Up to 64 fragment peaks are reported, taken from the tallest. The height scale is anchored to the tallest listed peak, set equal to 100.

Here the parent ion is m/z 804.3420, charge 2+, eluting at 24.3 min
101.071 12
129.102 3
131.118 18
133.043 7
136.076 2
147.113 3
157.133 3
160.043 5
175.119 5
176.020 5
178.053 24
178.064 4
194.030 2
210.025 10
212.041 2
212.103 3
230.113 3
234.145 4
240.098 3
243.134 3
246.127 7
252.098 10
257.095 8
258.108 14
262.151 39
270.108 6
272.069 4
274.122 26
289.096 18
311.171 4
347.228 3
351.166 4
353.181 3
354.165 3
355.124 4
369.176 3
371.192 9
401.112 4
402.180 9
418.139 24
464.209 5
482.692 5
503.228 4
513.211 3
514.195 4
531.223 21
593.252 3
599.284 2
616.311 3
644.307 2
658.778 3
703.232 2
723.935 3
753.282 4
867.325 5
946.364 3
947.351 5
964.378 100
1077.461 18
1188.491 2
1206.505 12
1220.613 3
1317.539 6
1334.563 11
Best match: IC[Carbamidomethyl]QELPNC[Carbamidomethyl]ESDSR
Estimated confidence: high, 99%
Mods: carbamidomethylation on C2 and carbamidomethylation on C8
Formula: C62H102N20O26S2
Monoisotopic mass: 1606.6716 Da
Precursor mass error: -1.3 ppm
Intensity explained: 73%
Bonds covered: 10 of 12
Measured neutral mass: 1606.669 Da
Residues whose order the peaks leave open: I1-C2, S10-D11
Interpreted peaks:
101.071 12 Q immonium
129.102 3 none
131.118 18 none
133.043 7 C(cam) immonium
136.076 2 none
147.113 3 none
157.133 3 none
160.043 5 none
175.119 5 y1
176.020 5 none
178.053 24 none
178.064 4 none
194.030 2 none
210.025 10 none
212.041 2 none
212.103 3 internal-PN
230.113 3 internal-QE-CO
234.145 4 none
240.098 3 internal-QE-H2O
243.134 3 internal-EL
246.127 7 a2
252.098 10 none
257.095 8 none
258.108 14 internal-QE
262.151 39 y2
270.108 6 none
272.069 4 none
274.122 26 b2
289.096 18 internal-C[Carbamidomethyl]Q
311.171 4 none
347.228 3 none
351.166 4 none
353.181 3 internal-QEL-H2O
354.165 3 none
355.124 4 none
369.176 3 none
371.192 9 internal-QEL
401.112 4 none
402.180 9 b3
418.139 24 internal-C[Carbamidomethyl]QE
464.209 5 y4
482.692 5 y8^2
503.228 4 a4
513.211 3 b4-H2O
514.195 4 b4-NH3
531.223 21 b4
593.252 3 y5
599.284 2 none
616.311 3 a5
644.307 2 b5
658.778 3 y11-H2O^2
703.232 2 internal-PNC[Carbamidomethyl]ESD
723.935 3 none
753.282 4 y6
867.325 5 y7
946.364 3 y8-H2O
947.351 5 y8-NH3
964.378 100 y8
1077.461 18 y9
1188.491 2 y10-H2O
1206.505 12 y10
1220.613 3 none
1317.539 6 y11-NH3
1334.563 11 y11

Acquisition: The sample was prepared from Macrostomum lignano. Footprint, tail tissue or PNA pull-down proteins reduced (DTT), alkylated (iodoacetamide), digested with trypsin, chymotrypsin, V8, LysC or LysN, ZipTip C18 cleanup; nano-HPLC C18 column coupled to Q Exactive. Sample conditions: strain: DV1; material: adhesive footprints. Protein digestion was performed with trypsin. The peptide ions were fragmented by HCD; the mass spectrometer was Q Exactive.